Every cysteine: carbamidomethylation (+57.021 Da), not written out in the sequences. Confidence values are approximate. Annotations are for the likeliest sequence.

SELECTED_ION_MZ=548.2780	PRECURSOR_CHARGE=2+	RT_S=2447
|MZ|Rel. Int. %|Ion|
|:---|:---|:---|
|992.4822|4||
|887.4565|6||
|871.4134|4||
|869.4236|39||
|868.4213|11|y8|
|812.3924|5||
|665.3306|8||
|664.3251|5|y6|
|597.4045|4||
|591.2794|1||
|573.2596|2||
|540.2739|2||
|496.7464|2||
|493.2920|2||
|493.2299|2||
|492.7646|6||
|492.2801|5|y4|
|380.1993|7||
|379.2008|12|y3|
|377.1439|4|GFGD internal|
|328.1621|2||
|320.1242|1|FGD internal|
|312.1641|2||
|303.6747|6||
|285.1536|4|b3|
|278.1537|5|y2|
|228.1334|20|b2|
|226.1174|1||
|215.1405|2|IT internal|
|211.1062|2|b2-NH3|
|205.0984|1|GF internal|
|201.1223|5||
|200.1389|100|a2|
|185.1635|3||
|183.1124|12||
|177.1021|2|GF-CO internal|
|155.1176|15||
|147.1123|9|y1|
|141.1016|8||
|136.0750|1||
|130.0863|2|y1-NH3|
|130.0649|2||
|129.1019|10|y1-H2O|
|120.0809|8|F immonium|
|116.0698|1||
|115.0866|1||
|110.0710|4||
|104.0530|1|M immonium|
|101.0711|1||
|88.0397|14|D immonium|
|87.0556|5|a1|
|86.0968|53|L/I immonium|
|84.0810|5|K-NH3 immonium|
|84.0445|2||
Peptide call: NIGFGDITMK - 0.99
PTMs: none; Monoisotopic mass: 1094.5430 Da; Bonds covered: 7 of 9; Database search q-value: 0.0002; Order not fixed by the main ion series: N1-I2, G5-D6

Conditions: Sample from Burkholderia sp. H5.7(2011). Sample details: strain: SRS-46; genome: SAMN08567954; material: cells; treatment: untreated (no uranium); dose: 0 µM uranium; time: 1 day; medium: 4 M medium with 0.04% yeast extract. For digestion, trypsin was used. Data acquired on Q Exactive.